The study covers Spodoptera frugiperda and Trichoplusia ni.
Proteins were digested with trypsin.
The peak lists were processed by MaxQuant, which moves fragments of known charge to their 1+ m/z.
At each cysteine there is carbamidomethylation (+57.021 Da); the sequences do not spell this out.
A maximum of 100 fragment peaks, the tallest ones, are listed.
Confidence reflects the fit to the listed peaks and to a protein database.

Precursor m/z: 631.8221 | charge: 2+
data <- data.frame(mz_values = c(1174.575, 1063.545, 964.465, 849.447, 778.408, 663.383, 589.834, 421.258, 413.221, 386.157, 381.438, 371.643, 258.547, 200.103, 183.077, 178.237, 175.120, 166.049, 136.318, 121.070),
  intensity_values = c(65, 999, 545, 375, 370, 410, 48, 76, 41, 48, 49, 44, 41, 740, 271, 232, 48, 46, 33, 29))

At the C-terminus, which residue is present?
Arginine, written R.

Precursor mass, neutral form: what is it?
Using (m/z − 1.00728) × 2, the mass is 1261.630 Da.

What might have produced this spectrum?
AQVDAN[Deamidated]LEFVR
Probability: 0.99

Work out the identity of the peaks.
175.120: y1 | 183.077: b2-NH3 | 200.103: b2 | 421.258: y3 | 663.383: y5 | 778.408: y6 | 849.447: y7 | 964.465: y8 | 1063.545: y9 | 1174.575: y10-NH3